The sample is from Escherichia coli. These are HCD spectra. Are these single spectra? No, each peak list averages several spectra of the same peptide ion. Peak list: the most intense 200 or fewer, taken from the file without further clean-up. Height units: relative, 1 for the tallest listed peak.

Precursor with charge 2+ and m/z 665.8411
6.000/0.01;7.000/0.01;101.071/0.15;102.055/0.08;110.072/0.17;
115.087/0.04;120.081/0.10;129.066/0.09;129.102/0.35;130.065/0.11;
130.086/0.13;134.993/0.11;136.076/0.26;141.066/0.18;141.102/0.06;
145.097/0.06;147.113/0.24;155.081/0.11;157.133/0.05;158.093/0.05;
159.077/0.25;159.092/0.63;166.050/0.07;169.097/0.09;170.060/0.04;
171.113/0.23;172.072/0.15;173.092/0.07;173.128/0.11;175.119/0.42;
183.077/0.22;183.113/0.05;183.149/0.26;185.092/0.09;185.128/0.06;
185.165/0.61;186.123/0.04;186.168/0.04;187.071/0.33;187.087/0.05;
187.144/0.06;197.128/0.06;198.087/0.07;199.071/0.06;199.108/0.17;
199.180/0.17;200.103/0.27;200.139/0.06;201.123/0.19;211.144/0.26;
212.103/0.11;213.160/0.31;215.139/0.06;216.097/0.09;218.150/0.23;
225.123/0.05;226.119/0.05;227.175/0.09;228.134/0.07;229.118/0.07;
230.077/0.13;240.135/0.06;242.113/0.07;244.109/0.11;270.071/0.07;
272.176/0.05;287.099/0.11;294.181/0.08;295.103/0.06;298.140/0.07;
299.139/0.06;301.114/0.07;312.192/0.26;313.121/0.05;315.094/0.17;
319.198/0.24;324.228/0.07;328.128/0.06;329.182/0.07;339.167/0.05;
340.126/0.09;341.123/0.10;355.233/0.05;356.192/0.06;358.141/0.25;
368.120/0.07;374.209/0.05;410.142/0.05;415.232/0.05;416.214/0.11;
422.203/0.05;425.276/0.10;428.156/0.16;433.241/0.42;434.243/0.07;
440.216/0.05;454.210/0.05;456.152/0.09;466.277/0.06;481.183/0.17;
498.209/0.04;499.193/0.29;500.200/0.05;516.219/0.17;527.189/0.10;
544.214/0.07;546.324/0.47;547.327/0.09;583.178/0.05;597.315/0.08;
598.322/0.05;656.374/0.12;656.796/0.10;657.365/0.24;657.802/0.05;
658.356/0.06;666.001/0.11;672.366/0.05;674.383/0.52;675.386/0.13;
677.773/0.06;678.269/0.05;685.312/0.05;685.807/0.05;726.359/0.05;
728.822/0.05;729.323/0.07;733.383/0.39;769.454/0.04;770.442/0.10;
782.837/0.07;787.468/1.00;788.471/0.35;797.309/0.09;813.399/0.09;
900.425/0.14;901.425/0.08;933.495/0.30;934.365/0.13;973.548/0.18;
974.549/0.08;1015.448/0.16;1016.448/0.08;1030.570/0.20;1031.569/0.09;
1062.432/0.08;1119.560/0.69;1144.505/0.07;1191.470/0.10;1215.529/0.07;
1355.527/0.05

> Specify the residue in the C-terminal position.
Lysine (K).

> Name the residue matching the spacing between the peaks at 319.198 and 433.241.
The gap equals 114.043 and corresponds to asparagine (N), which has a residue mass of 114.043.

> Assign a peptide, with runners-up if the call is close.
ADNGWLQLNTAK (near certain)

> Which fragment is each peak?
- y7, 787.468
- imm(W), 159.092
- y6, 674.383
- y5, 546.324
- y4, 433.241
- y7 M+1, 788.471
- y1-18, 129.102
- b2, 187.071
- a2, 159.077
- y1, 147.113
- y3, 319.198
- y2, 218.150
- y9, 1030.570
- y2-17, 201.123
- y8, 973.548
- a5, 516.219
- imm(Q), 101.071
- y1-17, 130.086
- y6 M+1, 675.386
- y6-18, 656.374
- int. DNG, 287.099
- y4-17, 416.214
- b5-17, 527.189
- y7-17, 770.442
- y9 M+1, 1031.569
- b4-18, 340.126
- y5 M+1, 547.327
- y8 M+1, 974.549
- b3, 301.114
- y6-17^2+, 329.182
- y4 M+1, 434.243
- b5, 544.214
- y2-18, 200.139
- int. QLN, 356.192
- y4-18, 415.232
- int. LQL, 355.233
- y7-18, 769.454